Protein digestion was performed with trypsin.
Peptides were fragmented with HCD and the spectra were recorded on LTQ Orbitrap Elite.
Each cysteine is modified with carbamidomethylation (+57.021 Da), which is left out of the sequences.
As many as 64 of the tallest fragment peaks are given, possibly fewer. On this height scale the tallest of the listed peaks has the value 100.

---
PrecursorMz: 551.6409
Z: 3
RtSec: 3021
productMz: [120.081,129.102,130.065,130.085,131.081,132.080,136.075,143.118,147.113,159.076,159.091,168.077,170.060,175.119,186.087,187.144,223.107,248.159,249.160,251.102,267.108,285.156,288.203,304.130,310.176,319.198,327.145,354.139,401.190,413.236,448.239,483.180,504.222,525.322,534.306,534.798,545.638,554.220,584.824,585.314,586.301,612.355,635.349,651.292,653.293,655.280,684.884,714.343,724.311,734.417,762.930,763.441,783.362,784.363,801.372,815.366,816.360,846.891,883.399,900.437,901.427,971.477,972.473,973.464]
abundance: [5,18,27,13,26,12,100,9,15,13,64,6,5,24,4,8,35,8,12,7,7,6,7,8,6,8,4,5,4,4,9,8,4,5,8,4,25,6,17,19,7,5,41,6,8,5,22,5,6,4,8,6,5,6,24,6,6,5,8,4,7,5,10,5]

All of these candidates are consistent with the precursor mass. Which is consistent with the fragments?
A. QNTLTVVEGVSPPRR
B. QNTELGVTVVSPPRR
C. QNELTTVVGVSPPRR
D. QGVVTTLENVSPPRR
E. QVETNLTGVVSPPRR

Answer: D, QGVVTTLENVSPPRR. Looking at matched b and y ions, we get 4 for A, 4 for B, 4 for C, 12 for D and 4 for E.

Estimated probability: 99%
Peak annotations: 175.119 (y1) | 525.322 (y4) | 612.355 (y5) | 413.236 (y7^2) | 534.306 (y9^2) | 584.824 (y10^2) | 635.349 (y11^2) | 684.884 (y12^2) | 734.417 (y13^2) | 762.930 (y14^2) | 186.087 (b2) | 285.156 (b3) | 168.077 (b2-H2O) | 545.638 (p-H2O^3)